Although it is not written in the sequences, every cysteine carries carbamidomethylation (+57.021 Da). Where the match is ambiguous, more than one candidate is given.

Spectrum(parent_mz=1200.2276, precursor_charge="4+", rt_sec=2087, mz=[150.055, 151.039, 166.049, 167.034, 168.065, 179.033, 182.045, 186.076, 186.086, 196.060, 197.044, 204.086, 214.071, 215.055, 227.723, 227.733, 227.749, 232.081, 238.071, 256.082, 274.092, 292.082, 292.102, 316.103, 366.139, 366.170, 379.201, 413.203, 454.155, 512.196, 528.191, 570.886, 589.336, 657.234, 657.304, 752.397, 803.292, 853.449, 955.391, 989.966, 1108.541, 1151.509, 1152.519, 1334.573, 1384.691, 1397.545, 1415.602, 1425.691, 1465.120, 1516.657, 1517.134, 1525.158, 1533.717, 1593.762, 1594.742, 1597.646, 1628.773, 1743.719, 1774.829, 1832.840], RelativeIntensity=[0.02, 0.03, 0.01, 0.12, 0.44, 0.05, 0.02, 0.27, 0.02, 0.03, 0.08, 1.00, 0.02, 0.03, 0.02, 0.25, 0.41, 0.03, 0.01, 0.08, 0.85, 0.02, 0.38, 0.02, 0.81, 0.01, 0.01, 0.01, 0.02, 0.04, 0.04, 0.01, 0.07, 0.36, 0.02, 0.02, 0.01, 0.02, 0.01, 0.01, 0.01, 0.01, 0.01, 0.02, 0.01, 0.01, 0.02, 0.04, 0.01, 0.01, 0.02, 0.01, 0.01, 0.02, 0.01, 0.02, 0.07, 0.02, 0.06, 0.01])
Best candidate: N[Glycan:HexNAc6Hex7Fuc1NeuAc3]ESLETYPLTMK (high)
Mods: an N-glycan of composition HexNAc6Hex7Fuc1NeuAc3 on N1; Molecular formula: C191H309N23O115S; Share of listed intensity explained: 73%; Measured neutral mass: 4796.881 Da; Residues whose order the peaks leave open: N1-E5, P8-L9, T10-K12
Ion assignments: 168.065: ox HexNAc-2H2O, 186.076: ox HexNAc-H2O, 204.086: ox HexNAc, 274.092: ox NeuAc-H2O, 292.102: ox NeuAc, 366.139: ox HexHexNAc, 379.201: y3, 512.196: ox HexHexNAcFuc, 528.191: ox Hex2HexNAc, 589.336: y5, 657.234: ox HexHexNAcNeuAc, 752.397: y6, 853.449: y7, 1425.691: Y0, 1628.773: Y1, 1774.829: Y1+Fuc

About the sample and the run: Protease used: trypsin. For these spectra the fragmentation method was HCD.